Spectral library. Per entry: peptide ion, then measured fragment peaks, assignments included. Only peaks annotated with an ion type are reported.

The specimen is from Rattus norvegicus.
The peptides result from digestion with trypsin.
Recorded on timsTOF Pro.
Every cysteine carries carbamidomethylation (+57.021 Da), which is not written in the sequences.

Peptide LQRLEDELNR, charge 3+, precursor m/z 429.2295
• 272.133 (3) (y2-NH3)
• 289.165 (7) (y2)
• 370.256 (3) (a3)
• 398.250 (12) (b3)
• 402.243 (6) (y3)
• 513.770 (9) (y8-H2O 2+)
• 514.256 (8) (y4-NH3)
• 522.771 (26) (y8 2+)
• 531.287 (18) (y4)
• 577.800 (9) (y9-H2O 2+)
• 578.289 (29) (y9-NH3 2+)
• 586.799 (100) (y9 2+)
• 628.299 (2) (y5-H2O)
• 640.373 (5) (b5)
• 646.311 (19) (y5)
• 755.397 (5) (b6)
• 757.342 (6) (y6-H2O)
• 775.359 (10) (y6)
• 884.433 (4) (b7)
• 888.428 (13) (y7)
Confidence in the match: secure

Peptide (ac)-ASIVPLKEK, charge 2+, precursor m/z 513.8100
• 258.143 (2) (y2-H2O)
• 276.152 (3) (y2)
• 286.168 (2) (a3)
• 296.157 (7) (b3-H2O)
• 298.692 (2) (y5-H2O 2+)
• 307.694 (2) (y5 2+)
• 314.167 (7) (b3)
• 339.236 (7) (PLK internal)
• 386.234 (2) (y3-H2O)
• 404.245 (12) (y3)
• 413.230 (2) (b4)
• 438.306 (1) (VPLK internal)
• 457.288 (3) (y8 2+)
• 468.279 (12) (PLKE internal)
• 504.808 (2) (p-H2O 2+)
• 517.328 (6) (y4)
• 596.374 (7) (y5-H2O)
• 614.382 (100) (y5)
• 695.436 (4) (y6-H2O)
• 713.450 (34) (y6)
• 826.540 (6) (y7)
• 863.480 (2) (b8-NH3)
• 913.569 (2) (y8)
Confidence in the match: secure